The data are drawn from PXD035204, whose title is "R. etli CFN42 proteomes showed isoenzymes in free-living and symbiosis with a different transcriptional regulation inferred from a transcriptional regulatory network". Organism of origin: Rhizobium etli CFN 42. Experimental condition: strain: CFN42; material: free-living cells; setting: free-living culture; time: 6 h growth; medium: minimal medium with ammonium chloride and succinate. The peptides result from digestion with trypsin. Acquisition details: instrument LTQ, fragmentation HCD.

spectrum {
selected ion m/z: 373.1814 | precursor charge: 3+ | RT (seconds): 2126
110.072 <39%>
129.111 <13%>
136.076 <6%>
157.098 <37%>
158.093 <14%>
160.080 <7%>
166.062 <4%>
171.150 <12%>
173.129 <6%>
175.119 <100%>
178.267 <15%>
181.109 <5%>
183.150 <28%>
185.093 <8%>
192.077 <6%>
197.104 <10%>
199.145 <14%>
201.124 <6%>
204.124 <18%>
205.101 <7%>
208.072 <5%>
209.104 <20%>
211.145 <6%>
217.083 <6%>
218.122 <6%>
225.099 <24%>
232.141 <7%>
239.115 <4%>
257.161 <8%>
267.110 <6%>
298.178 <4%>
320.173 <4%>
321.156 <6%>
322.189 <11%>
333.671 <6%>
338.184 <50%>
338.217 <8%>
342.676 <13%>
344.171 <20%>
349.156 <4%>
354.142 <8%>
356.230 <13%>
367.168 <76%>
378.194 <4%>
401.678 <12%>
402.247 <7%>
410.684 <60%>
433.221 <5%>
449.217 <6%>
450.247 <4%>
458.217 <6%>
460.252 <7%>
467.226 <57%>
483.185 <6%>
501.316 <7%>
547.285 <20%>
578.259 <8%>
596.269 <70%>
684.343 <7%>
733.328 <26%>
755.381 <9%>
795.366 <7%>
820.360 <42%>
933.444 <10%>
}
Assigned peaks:
- imm(H), 110.072
- imm(Y), 136.076
- a2, 157.098
- y1-NH3, 158.093
- LS-CO internal, 173.129
- y1, 175.119
- PL-CO internal, 183.150
- b2, 185.093
- SH-CO internal, 197.104
- LS internal, 201.124
- PL internal, 211.145
- SH internal, 225.099
- HE-CO internal, 239.115
- HE internal, 267.110
- b3, 298.178
- y2-H2O, 320.173
- y2-NH3, 321.156
- y2, 338.184
- y8+++, 344.171
- SHE internal, 354.142
- y5++, 367.168
- y6-H2O++, 401.678
- y6++, 410.684
- y3-H2O, 449.217
- y7-H2O++, 458.217
- y3, 467.226
- SHEE internal, 483.185
- y4-H2O, 578.259
- y4, 596.269
- y5, 733.328
- y6, 820.360
- y7, 933.444
Candidate peptides:
  SPLSHEEYR | 99%
Elemental formula: C48H72N14O17
Theoretical neutral mass: 1116.5200 Da
Explained intensity: 73%
Organism: Rhizobium etli
Probable co-eluting peptide: MTMAHSVEGR (3+), giving y2 232.141, y4 460.252, y5 547.285, y6 684.343, y7 755.381